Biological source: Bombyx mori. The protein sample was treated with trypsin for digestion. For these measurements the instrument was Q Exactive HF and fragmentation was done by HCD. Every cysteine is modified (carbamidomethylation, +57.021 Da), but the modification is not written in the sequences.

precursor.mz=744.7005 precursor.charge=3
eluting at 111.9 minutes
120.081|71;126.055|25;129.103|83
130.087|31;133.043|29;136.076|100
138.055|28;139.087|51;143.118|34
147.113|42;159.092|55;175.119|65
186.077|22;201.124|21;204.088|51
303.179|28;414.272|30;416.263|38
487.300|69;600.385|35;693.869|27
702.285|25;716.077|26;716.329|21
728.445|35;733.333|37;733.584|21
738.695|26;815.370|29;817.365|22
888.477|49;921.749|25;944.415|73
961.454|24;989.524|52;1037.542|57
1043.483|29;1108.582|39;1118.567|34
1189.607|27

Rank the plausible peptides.
YQHDSAIEVAETCQIALQR 99%

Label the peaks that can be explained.
immonium C(cam) 133.04 | immonium Y 136.08 | y1 175.12 | y2 303.18 | y3 416.26 | y4 487.30 | y5 600.39 | b6 702.29 | y6 728.45 | precursor-H2O³⁺ 738.70 | b7 815.37 | y7 888.48 | b8 944.42 | y8 989.52 | b9 1043.48 | y9 1118.57 | y10 1189.61

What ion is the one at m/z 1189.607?
The m/z 1189.607 peak is y10, meaning the last 10 residues (AETCQIALQR), charge 1+.

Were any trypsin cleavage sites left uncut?
No.